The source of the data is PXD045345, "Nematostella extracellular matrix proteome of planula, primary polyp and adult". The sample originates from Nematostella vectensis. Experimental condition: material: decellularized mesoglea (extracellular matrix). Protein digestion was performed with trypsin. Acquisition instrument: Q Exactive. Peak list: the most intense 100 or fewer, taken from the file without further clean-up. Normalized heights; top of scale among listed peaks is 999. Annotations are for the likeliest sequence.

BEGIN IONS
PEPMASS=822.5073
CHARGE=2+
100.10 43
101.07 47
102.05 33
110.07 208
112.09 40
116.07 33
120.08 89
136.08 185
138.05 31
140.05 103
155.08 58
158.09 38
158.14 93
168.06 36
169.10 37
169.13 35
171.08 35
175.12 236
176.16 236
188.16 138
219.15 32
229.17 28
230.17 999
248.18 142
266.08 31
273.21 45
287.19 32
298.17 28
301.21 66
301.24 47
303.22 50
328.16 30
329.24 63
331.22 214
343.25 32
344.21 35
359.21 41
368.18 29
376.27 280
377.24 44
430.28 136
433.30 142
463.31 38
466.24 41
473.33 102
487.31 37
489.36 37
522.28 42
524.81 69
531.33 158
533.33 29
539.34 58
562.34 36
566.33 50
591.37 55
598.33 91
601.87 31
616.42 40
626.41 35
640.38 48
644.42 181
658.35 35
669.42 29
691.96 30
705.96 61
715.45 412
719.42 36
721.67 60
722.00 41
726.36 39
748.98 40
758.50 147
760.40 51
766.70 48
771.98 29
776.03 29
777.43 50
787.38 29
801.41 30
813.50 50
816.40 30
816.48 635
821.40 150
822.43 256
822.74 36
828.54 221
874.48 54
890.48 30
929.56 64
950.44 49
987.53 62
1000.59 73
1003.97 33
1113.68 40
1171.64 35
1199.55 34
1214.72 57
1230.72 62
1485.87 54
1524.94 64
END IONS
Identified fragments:
591.37: y3
719.42: y4
816.48: y5
929.56: y6
1000.59: y7
1113.68: y8
1214.72: y9
331.22: b1
430.28: b2
531.33: b3
644.42: b4
715.45: b5
828.54: b6
705.96: b9++
1524.94: b10
102.05: y1-H2O
626.41: b4-H2O
303.22: a1
616.42: a4
813.50: parent-H2O++
101.07: Q immonium
230.17: whole tag
Rank 1: [TMT6plex]-TVTIAIPQK[TMT6plex]NT
Conf.: high, 99%
Next best: n/a
Modifications: a TMT 6/10/11-plex tag on the N-terminus and a TMT 6/10/11-plex tag on K9; Precursor mass error: -1.4 ppm; Explained intensity: 42%; Cleavages seen: 10 of 10; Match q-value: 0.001; From protein: Aldehyde dehydrogenase domain-containing protein (NEMVEDRAFT_v1g179476, A7RLS5); Organism: Nematostella vectensis; Precursor neutral mass: 1643.000 Da